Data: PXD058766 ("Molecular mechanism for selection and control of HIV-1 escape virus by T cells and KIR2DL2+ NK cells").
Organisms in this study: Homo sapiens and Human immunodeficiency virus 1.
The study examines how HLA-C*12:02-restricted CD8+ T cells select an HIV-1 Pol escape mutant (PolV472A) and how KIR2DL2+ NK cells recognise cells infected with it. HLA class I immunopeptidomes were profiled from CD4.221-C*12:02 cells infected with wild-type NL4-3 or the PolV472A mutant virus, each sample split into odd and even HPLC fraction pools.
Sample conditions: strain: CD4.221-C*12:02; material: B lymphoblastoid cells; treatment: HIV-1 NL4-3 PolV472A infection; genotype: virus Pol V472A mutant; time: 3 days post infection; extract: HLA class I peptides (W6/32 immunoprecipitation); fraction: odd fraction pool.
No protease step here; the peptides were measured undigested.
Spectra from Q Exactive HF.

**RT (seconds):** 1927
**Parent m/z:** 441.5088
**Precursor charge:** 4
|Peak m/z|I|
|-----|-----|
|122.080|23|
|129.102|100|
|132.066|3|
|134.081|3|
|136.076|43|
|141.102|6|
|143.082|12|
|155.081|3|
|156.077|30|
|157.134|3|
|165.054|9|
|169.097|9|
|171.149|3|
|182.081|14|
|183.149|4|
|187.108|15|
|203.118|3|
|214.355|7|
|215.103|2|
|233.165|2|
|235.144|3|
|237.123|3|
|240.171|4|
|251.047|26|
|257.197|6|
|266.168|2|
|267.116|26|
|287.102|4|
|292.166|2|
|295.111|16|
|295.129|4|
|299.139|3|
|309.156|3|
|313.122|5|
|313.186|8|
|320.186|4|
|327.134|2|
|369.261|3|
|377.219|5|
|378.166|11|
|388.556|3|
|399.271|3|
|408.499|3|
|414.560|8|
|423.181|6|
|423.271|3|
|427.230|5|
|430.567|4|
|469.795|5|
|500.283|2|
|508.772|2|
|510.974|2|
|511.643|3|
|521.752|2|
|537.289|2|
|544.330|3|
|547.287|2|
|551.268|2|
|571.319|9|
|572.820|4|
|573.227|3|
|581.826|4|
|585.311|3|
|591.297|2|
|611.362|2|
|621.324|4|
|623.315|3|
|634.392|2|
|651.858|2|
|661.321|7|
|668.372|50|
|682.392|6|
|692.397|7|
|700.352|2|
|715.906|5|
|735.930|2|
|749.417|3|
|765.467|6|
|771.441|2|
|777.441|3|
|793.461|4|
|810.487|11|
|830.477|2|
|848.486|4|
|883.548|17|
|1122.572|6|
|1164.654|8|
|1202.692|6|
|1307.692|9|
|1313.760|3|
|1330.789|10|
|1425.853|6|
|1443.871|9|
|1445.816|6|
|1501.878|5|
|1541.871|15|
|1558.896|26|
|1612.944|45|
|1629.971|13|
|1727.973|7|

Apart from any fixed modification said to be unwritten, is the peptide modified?
No, there is none to report.

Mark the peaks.
b2 +KK (257.197) | b2 2+ (129.102) | b6 (810.487) | b7 2+ +K (469.795) | b9 +TY (1202.692) | b10 +K (1330.789) | b11 +I (1443.871) | b12 +D (1558.896) | y2-H2O (187.108) | b2-NH3 (240.171) | b4-NH3 2+ (266.168) | b6-NH3 (793.461) | b10-NH3 (1313.760) | b11-H2O (1425.853) | b12-NH3 (1541.871) | b12-NH3 2+ (771.441) | imm Y (136.076)

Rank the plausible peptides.
KKKYYVKTYKIDVS (prob. 0.99)

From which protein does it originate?
Neuropilin-1 (NRP1, O14786, Homo sapiens), residues 350 to 363.

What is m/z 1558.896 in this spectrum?
The ion b12 accounts for m/z 1558.896: the first 12 residues (KKKYYVKTYKID), charge 1+.